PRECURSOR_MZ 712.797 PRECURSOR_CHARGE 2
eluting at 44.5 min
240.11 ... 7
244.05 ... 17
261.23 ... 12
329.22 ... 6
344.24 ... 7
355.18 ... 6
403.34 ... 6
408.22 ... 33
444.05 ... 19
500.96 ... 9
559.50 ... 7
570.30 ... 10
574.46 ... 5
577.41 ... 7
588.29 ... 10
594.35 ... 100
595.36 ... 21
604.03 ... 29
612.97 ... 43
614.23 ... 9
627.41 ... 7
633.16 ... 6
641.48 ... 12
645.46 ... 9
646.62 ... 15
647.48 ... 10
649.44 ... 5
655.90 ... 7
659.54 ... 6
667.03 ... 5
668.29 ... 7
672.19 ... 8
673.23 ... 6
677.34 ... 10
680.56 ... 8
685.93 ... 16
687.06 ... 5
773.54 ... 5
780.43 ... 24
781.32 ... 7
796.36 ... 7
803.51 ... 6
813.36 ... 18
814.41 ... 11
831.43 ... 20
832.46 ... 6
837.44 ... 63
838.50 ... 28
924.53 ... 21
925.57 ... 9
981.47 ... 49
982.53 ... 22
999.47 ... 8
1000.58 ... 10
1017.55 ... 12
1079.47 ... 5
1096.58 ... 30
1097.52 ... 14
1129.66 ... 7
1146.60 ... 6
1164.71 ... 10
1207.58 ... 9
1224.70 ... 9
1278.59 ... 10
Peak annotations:
| m/z | ion |
|---|---|
| 261.23 | y2 +NK |
| 408.22 | y3 +M(+15.99) |
| 594.35 | y4 +W |
| 780.43 | y5 +W |
| 837.44 | y6 +G |
| 924.53 | y7 +S |
| 981.47 | y8 +G |
| 1096.58 | y9 +D |
| 1224.70 | y10 +Q |
| 612.97 | y10^2 |
| 677.34 | y11^2 +E |
| 329.22 | b3 +AEQ |
| 588.29 | b6 +DGS |
| 645.46 | b7 +G |
| 831.43 | b8 +W |
| 1017.55 | b9 +W |
| 1278.59 | b11 +M(+15.99)N |
| 577.41 | y4-17 |
| 1079.47 | y9-17 |
| 1207.58 | y10-17 |
| 604.03 | y10-18^2 |
| 570.30 | b6-18 |
| 627.41 | b7-18 |
| 813.36 | b8-18 |
| 999.47 | b9-18 |
| 1146.60 | b10-18 |
| 595.36 | y4+i |
| 781.32 | y5+i |
| 832.46 | b8+i |
| 838.50 | y6+i |
| 925.57 | y7+i |
| 982.53 | y8+i |
| 1097.52 | y9+i |
Match: AEQDGSGWWM(+15.99)NK
Confidence in the match: 99%
Formula: C61H85N17O21S | Intensity explained: 71% | Backbone bonds with an ion: 11 of 11 | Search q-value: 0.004 | Cleavage: one end was not made by the enzyme | Order not fixed by the main ion series: none

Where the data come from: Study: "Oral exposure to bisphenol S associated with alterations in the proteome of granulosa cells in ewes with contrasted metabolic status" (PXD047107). Species of origin: Ovis aries. The study examines how chronic oral bisphenol S exposure (0 or 50 µg/kg/day) affects the granulosa cell proteome of ewes on restricted or well-fed diets, in a 2x2 design with 4 pooled biological replicates per group. Digestion was done with trypsin. Instrument = LTQ Orbitrap Velos. Fragments were measured at unit resolution, so match them within 0.5 m/z.